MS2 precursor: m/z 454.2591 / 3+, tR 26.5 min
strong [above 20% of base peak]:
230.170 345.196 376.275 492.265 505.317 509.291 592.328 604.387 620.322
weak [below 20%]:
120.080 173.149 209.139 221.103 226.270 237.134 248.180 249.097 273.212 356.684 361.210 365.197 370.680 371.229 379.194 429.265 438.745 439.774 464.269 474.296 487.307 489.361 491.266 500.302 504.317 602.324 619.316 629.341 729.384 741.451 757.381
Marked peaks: immonium F at 120.08, int. HV-CO at 209.14, intact tag at 230.17, int. HV at 237.13, b1 at 345.20, b4-NH3^2+ at 370.68, y4^2+ at 371.23, y1 at 376.28, b4^2+ at 379.19, a2 at 464.27, y2-H2O at 487.31, b2 at 492.27, y2 at 505.32, a3 at 592.33, y3 at 604.39, b3 at 620.32, a4 at 729.38, y4 at 741.45, b4 at 757.38
Best match: [+229.1629]-DFQHVEK[+229.1629] - 99%
Formula: C56[13C]8H99N13[15N]2O17
Calculated mass: 1359.7552 Da
Precursor error: +0.2 ppm
Bond coverage: 6 of 6
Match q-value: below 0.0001
Protein match: Signal-transducing adaptor protein 2 (STAP2, Q9UGK3)
Observed mass: 1359.755 Da

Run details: The sample analysed here came from Homo sapiens. Conditions of this sample: strain: SaOS-2; material: osteosarcoma cells; tmt mix: MST4 overexpression and empty vector control, three replicates each. Protease used: trypsin. MS/MS on Orbitrap Fusion, fragmentation by HCD.